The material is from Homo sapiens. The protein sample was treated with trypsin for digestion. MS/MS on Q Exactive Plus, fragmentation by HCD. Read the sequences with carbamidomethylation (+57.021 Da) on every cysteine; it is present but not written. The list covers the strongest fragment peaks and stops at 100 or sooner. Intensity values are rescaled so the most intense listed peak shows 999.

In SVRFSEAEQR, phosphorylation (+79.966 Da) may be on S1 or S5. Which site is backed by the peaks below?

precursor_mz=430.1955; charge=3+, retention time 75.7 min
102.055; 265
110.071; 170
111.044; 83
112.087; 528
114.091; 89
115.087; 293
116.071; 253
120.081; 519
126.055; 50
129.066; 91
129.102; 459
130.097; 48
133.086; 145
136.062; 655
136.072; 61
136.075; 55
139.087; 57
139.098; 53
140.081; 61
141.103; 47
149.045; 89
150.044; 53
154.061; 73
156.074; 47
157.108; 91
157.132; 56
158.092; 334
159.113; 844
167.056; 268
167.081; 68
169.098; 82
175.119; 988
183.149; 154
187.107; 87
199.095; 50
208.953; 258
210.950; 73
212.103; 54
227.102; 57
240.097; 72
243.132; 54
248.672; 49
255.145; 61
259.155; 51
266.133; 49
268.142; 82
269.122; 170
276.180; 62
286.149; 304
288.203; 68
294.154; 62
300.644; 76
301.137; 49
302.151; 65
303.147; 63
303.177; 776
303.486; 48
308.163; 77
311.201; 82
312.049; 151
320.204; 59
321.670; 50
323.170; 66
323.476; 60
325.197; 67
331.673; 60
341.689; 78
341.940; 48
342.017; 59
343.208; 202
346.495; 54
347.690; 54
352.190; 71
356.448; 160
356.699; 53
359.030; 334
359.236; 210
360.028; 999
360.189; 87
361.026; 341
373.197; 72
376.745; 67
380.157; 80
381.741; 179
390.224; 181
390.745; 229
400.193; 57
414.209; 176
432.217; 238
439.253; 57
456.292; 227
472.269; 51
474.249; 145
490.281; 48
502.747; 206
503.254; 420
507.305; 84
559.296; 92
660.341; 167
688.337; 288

The peptide is SVRFS(+79.97)EAEQR; the site is S5. S5 fits b2 at 187.107, b3 at 343.208 and b4 at 490.281; the alternative, S1, fails to.

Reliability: confident
Annotated peaks:
Imm-E: 102.055
Imm-R-NH3: 112.087
Imm-F: 120.081
y1-H2O: 157.108
y1-NH3: 158.092
a2: 159.113
b2-H2O: 169.098
y1: 175.119
b2: 187.107
y2-NH3: 286.149
y2: 303.177
b3-H2O: 325.197
b3: 343.208
y3-H2O: 414.209
y3: 432.217
b4-H2O: 472.269
b4: 490.281
y8-H3PO4++: 502.747
y4: 503.254
b5-H3PO4: 559.296
b6-H3PO4: 688.337